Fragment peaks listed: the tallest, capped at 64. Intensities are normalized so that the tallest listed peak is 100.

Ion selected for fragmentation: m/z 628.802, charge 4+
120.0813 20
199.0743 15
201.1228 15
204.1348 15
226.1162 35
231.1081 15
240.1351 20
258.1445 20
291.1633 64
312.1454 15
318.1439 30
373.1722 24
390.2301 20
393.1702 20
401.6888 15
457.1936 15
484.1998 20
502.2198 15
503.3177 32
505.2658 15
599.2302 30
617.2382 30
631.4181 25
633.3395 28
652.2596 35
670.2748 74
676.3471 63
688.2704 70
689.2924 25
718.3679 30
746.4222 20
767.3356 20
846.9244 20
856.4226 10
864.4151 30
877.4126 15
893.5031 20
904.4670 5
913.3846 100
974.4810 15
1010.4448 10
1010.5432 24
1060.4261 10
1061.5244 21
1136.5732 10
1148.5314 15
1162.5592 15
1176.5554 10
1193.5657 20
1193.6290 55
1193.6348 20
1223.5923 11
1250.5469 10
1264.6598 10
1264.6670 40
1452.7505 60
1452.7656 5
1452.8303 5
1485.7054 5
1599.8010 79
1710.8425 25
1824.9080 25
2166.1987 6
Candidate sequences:
- EKEDDAPQFTSAGENFDKLVSGK [99%]
PTMs: none
Theoretical neutral mass: 2511.1765 Da
Intensity explained: 65%
Neutral mass: 2511.179 Da
Stretches of unproven order: E1-K2, E3-D4, E14-N15, F16-D17, G22-K23
Peaks accounted for: {"120.0813": "F immonium", "204.1348": "y2", "226.1162": "int PQ", "240.1351": "b2-H2O", "258.1445": "b2", "291.1633": "y3", "373.1722": "int KED", "390.2301": "y4", "393.1702": "b7²⁺", "457.1936": "b8²⁺", "484.1998": "b4-H2O", "502.2198": "b4", "503.3177": "y5", "599.2302": "b5-H2O", "617.2382": "b5", "631.4181": "y6", "670.2748": "b6-H2O", "676.3471": "y13²⁺", "688.2704": "b6", "718.3679": "y14-NH3²⁺", "767.3356": "b7-H2O", "893.5031": "y8", "913.3846": "b8", "1136.5732": "y10", "1193.6290": "y11", "1264.6598": "y12", "1452.7505": "y14", "1599.8010": "y15", "1710.8425": "y16-NH3", "1824.9080": "y17"}

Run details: The sample was prepared from Sus scrofa domesticus. Recorded for this sample: material: spermatozoa. Digested with trypsin. Tandem mass spectra were obtained on TripleTOF 5600.